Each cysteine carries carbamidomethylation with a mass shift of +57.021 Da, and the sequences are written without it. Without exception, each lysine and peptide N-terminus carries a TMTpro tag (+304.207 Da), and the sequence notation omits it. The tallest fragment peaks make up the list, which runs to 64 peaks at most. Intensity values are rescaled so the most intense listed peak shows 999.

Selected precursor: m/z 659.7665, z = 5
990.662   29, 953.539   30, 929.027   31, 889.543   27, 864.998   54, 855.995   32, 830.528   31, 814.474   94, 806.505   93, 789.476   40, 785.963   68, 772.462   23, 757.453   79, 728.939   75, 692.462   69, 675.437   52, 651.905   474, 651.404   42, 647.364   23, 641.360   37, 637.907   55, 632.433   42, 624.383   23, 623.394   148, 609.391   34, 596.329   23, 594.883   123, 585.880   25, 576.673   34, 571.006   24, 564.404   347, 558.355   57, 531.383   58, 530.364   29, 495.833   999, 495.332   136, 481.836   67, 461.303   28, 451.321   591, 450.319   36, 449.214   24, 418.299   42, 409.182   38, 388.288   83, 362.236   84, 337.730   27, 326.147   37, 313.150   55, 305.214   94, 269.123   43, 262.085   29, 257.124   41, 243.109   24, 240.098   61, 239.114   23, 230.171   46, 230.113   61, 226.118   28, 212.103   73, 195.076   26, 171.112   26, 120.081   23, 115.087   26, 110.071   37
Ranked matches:
1. GPVKPTGGPGGGGTQTQQQM[Oxidation]NQLK - very high, 99%
PTMs: oxidation on M20; Chemical formula: C122[13C]21H239N35[15N]6O44S; Calculated monoisotopic mass: 3293.7972 Da; Cleavages seen: 17 of 23; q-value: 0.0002; Source protein: Probable ATP-dependent RNA helicase DDX6 (DDX6, P26196); Taxon: Homo sapiens; Measured neutral mass: 3293.796 Da
Fragment matches:
internal GGP: 212.103
internal TQ: 230.113
internal NQ: 243.109
internal QQ: 257.124
internal M[Oxidation]N: 262.085
internal GGPG: 269.123
whole tag: 305.214
internal PTGG: 313.150
internal PGGGG: 326.147
b1: 362.236
y1: 451.321
b4^2: 495.833
a3: 530.364
b3: 558.355
y2: 564.404
b6-H2O^2: 585.880
b6^2: 594.883
b7^2: 623.394
b8^2: 651.905
y3-NH3: 675.437
y3: 692.462
b10^2: 728.939
b11^2: 757.453
b12^2: 785.963
y4-NH3: 789.476
y4: 806.505
b13^2: 814.474
b14-H2O^2: 855.995
b14^2: 864.998
y5-CH4SO: 889.543
b15^2: 929.027
y5: 953.539
b4: 990.662

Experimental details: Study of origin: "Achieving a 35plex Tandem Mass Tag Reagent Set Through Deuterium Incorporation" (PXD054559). Sample from Homo sapiens. Protease: trypsin. The fragments were produced by HCD.